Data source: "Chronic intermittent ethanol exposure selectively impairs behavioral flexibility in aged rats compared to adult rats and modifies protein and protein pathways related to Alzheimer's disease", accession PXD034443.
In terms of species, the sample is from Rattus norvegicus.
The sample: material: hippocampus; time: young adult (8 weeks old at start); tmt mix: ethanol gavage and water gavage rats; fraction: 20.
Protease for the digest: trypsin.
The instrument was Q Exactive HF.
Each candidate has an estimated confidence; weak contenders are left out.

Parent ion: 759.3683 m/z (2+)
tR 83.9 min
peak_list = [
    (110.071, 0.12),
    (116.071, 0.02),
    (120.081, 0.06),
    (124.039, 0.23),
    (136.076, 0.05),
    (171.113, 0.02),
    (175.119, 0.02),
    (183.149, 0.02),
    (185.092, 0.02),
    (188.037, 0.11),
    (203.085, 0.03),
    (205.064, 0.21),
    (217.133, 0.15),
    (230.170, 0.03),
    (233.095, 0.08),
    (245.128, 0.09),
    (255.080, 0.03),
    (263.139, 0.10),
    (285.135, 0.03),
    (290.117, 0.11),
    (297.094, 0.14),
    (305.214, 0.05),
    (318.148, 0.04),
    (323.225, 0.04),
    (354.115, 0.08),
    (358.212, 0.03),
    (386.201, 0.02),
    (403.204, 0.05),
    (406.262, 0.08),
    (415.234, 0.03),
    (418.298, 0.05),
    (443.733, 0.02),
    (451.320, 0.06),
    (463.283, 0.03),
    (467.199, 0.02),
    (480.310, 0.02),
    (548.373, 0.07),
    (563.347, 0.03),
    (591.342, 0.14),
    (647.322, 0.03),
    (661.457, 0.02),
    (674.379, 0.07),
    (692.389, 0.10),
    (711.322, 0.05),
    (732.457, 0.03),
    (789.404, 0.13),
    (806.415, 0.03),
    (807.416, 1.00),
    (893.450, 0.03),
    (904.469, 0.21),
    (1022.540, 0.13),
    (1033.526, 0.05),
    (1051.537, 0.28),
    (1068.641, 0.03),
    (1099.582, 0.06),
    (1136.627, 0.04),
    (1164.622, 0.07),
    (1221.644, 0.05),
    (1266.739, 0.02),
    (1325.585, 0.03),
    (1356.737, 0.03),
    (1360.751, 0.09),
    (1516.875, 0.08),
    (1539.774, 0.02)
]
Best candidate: [TMTpro]-TGQTDPFLGM[Oxidation]M, probability 60%; [TMTpro]-TGQTDPFLGMM[Oxidation], probability 35%
The site of the modification is ambiguous.
Observed mass: 1516.722 Da
Marked peaks for the leading candidate:
* 297.09 = y2
* 354.12 = y3
* 467.20 = y4
* 711.32 = y6
* 406.26 = b1
* 463.28 = b2
* 591.34 = b3
* 692.39 = b4
* 807.42 = b5
* 904.47 = b6
* 1051.54 = b7
* 1164.62 = b8
* 1221.64 = b9
* 233.10 = y2-CH4SO
* 290.12 = y3-CH4SO
* 403.20 = y4-CH4SO
* 647.32 = y6-CH4SO
* 674.38 = b4-H2O
* 789.40 = b5-H2O
* 1033.53 = b7-H2O
* 563.35 = a3
* 1136.63 = a8
* 171.11 = LG internal
* 205.06 = GM[Oxidation] internal
* 217.13 = PF-CO internal
* 245.13 = PF internal
* 318.15 = LGM[Oxidation] internal
* 358.21 = PFL internal
* 415.23 = PFLG internal
* 120.08 = Imm-F
* 305.21 = intact tag